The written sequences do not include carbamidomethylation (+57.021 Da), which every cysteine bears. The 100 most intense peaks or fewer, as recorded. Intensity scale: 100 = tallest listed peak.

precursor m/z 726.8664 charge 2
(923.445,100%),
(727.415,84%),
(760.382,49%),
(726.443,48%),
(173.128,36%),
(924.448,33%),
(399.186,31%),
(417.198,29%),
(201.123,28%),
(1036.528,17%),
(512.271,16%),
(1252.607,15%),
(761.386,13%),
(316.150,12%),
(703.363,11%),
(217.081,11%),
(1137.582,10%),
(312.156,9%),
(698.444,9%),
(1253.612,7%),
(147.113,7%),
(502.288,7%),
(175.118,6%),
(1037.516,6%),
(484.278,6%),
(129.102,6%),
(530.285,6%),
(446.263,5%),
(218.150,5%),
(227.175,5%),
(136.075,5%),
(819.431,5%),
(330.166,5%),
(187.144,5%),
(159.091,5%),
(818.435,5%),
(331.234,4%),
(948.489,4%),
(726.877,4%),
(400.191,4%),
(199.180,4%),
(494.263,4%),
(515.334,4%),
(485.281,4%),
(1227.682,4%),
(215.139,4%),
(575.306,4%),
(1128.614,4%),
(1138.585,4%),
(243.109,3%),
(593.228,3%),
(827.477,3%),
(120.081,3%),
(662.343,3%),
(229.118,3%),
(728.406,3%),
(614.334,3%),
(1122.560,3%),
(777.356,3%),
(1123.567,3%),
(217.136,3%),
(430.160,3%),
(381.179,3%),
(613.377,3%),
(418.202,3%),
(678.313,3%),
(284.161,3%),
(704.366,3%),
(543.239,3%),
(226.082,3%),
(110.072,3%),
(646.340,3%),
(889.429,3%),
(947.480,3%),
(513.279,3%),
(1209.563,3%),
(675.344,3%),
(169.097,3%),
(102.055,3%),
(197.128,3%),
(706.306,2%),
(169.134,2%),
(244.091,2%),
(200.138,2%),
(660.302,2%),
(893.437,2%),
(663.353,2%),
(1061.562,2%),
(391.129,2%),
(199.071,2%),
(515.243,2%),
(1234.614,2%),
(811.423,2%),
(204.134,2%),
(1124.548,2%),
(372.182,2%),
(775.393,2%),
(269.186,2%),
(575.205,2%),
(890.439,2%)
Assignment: SLDTIYGGAEDIAK
Probability: 0.99
Modifications: none
Calculated monoisotopic mass: 1451.7144 Da
Precursor error: +2.7 ppm
Share of listed intensity explained: 63%
Bonds covered: 12 of 13
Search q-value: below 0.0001
Neutral mass: 1451.718 Da
Residues whose order the peaks leave open: S1-L2
Fragment annotation:
147.113  y1
218.150  y2
331.234  y3
446.263  y4
575.306  y5
646.340  y6
703.363  y7
760.382  y8
923.445  y9
1036.528  y10
1137.582  y11
1252.607  y12
201.123  b2
316.150  b3
417.198  b4
530.285  b5
129.102  y1-H2O
200.138  y2-H2O
372.182  y8-NH3++
399.186  b4-H2O
512.271  b5-H2O
675.344  b6-H2O
173.128  a2
502.288  a5
187.144  internal TI-CO
197.128  internal TI-H2O
199.071  internal DT-H2O
215.139  internal TI
217.081  internal DT
229.118  internal LD
312.156  internal LDT-H2O
330.166  internal LDT
102.055  immonium E
136.075  immonium Y
400.191  b4-H2O 13C
418.202  b4 13C
513.279  b5-H2O 13C
704.366  y7 13C
761.386  y8 13C
924.448  y9 13C
1138.585  y11 13C
1253.612  y12 13C

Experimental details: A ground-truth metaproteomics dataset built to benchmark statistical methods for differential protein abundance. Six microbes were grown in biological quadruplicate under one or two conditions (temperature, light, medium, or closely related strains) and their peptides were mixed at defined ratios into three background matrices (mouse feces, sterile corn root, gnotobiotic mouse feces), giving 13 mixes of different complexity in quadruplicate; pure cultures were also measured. Digested with trypsin. Measured on Orbitrap Exploris 480 (HCD).